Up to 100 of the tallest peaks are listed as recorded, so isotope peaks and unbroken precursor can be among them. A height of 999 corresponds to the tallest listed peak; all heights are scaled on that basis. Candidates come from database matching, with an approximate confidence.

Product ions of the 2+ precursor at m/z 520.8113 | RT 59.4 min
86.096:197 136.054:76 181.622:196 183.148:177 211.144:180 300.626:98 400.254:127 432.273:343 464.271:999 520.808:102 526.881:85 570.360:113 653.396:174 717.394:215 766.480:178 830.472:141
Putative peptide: IPLM(ox)AVVGPK
Match probability: 0.99
Modified residues: oxidation on M4
Precursor mass error: -1.9 ppm
Measured neutral mass: 1039.608 Da
Residues whose order the peaks leave open: A5-V6, V7-K10
Assignments: imm(L/I) 86.096; a(2) 183.148; b(2) 211.144; y(4) 400.254; y(9)-CH4SO(2+) 432.273; y(9)(2+) 464.271; precursor(2+) 520.808; y(6) 570.360; y(7)-CH4SO 653.396; y(7) 717.394; y(8)-CH4SO 766.480; y(8) 830.472

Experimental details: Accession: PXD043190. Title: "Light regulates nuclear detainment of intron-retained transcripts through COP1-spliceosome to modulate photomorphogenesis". Taxon: Arabidopsis thaliana. Conditions of this sample: genotype: DCS1 overexpression (YFP tag); treatment: immunoprecipitation bait DCS1 (YFP tag). Cleavage enzyme: trypsin. Instrument: Orbitrap Fusion (fragmentation by HCD).